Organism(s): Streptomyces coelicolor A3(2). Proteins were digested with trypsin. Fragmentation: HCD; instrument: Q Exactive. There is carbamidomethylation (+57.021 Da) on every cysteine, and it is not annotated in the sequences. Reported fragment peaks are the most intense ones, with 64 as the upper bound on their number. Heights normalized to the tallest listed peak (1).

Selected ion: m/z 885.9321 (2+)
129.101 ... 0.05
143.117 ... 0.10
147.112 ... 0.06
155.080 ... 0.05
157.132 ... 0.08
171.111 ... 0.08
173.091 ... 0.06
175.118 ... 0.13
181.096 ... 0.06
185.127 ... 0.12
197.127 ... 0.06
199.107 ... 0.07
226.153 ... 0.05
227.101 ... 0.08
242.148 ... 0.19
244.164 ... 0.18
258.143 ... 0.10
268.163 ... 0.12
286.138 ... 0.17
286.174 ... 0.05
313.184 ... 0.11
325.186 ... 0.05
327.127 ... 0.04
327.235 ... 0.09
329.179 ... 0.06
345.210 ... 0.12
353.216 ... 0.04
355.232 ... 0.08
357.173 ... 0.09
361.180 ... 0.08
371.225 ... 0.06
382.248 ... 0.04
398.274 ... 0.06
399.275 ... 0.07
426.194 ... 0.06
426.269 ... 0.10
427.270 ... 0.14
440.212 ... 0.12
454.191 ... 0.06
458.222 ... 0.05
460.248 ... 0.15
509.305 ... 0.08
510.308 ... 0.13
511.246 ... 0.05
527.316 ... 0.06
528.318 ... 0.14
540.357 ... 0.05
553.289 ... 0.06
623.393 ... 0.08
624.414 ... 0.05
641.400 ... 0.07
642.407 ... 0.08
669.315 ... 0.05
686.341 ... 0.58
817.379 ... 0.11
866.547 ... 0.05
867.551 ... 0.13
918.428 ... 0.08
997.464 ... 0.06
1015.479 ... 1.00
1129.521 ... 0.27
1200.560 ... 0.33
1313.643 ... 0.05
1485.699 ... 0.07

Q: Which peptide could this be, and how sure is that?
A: ATIN[+0.9840]GIANPTMPEVGER - firm, 98%

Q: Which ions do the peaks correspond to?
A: 143.117 (int. GI-CO), 155.080 (b(2)-H2O), 157.132 (int. IA-CO), 171.111 (int. GI), 173.091 (b(2)), 175.118 (y(1)), 181.096 (int. PT-H2O), 185.127 (int. IA), 199.107 (int. PT), 227.101 (int. PE), 242.148 (int. GIA), 268.163 (b(3)-H2O), 286.138 (int. IN[+0.9840]G), 286.174 (b(3)), 357.173 (int. N[+0.9840]GIA), 361.180 (y(3)), 440.212 (b(5)-H2O), 458.222 (b(5)), 460.248 (y(4)), 553.289 (b(6)-H2O), 669.315 (y(6)-NH3), 686.341 (y(6)), 817.379 (y(7)), 918.428 (y(8)), 997.464 (y(9)-H2O), 1015.479 (y(9)), 1129.521 (y(10)), 1200.560 (y(11)), 1313.643 (y(12)), 1485.699 (y(14))